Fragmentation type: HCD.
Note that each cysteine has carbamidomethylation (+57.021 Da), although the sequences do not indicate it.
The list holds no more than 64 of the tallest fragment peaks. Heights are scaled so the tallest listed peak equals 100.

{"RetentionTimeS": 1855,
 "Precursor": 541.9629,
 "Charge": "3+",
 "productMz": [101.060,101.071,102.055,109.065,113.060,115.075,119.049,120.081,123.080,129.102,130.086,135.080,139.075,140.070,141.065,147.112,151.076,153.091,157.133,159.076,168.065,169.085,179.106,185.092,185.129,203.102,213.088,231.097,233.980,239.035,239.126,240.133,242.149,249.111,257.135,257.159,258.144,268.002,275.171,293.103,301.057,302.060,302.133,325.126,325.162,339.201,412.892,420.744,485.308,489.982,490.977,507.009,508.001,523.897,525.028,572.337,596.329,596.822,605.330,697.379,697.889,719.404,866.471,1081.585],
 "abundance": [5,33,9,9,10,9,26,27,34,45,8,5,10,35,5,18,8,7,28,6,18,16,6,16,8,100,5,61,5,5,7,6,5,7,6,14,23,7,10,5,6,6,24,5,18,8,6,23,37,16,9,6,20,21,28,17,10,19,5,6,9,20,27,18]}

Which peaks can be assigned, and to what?
a2 = 203.102 | b2 = 231.097 | y1-H2O = 129.102 | y4 = 485.308 | imm Q = 101.071 | int. AL-CO = 157.133 | y7 = 866.471 | imm F = 120.081 | b3 = 302.133 | y2-NH3 = 258.144 | y6 = 719.404 | y10-NH3(2+) = 596.822 | y9 = 1081.585 | y1 = 147.112 | y5 = 572.337 | int. SP = 185.092 | y2-H2O = 257.159 | y10-H2O(2+) = 596.329 | y2 = 275.171 | imm E = 102.055 | y1-NH3 = 130.086 | int. AL = 185.129 | int. PLQ = 339.201 | b2-H2O = 213.088 | int. LQ = 242.149 | y10(2+) = 605.330

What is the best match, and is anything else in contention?
TEALQSKFFSPLQK
Match confidence: 99%
Not ruled out: none in contention

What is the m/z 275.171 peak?
The signal at m/z 275.171 is annotated y2: the last 2 residues (QK), charge 1+.